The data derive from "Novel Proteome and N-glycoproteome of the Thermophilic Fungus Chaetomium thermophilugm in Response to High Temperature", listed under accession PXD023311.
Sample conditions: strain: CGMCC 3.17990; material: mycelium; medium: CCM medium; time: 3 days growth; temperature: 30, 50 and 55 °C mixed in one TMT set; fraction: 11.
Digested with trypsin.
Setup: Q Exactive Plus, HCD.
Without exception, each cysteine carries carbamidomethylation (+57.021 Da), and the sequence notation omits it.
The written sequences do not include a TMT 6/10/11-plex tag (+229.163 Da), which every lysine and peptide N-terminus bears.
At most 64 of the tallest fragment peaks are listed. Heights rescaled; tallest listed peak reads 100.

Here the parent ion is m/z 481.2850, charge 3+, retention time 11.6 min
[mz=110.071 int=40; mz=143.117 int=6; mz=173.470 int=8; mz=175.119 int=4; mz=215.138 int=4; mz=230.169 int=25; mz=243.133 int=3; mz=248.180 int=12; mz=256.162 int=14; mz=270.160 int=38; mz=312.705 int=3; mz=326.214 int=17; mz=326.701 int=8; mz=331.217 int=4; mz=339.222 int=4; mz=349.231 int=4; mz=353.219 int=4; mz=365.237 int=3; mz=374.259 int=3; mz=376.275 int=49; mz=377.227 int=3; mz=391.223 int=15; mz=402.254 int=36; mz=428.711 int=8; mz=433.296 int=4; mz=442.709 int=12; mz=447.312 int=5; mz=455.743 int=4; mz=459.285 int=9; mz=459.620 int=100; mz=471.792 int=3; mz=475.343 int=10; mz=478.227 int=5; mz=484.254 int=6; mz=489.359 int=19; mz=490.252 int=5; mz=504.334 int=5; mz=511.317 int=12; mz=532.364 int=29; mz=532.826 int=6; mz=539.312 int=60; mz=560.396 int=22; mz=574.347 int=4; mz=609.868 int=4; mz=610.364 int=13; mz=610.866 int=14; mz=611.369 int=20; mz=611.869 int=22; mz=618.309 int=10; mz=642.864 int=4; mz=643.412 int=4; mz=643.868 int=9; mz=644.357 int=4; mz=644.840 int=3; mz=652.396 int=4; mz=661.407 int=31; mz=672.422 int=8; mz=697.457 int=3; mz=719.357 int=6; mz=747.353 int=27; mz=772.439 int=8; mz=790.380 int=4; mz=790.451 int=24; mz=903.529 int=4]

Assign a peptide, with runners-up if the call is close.
1. TAHLEEGVK [99%]

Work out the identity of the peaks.
110.071: imm(H)
215.138: int LE-CO
230.169: cleaved tag
243.133: int LE
270.160: b3(2+)
326.701: b4(2+)
331.217: b1
374.259: a2
376.275: y1
391.223: b5(2+)
402.254: b2
455.743: b6(2+)
475.343: y2
484.254: b7(2+)
511.317: a3
532.364: y3
539.312: b3
652.396: b4
661.407: y4
772.439: y5-H2O
790.451: y5
903.529: y6

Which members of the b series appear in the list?
b1, b2, b3, b4, b5, b6 and b7.

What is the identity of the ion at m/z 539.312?
Peak m/z 539.312 -> b3: the first 3 residues (TAH), charge 1+.

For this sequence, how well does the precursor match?
Theoretical m/z = 481.2854, thus error = -0.7 ppm.

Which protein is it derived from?
Septin-type G domain-containing protein (CTHT_0011000, G0S0R8, Chaetomium thermophilum), residues 55 to 63.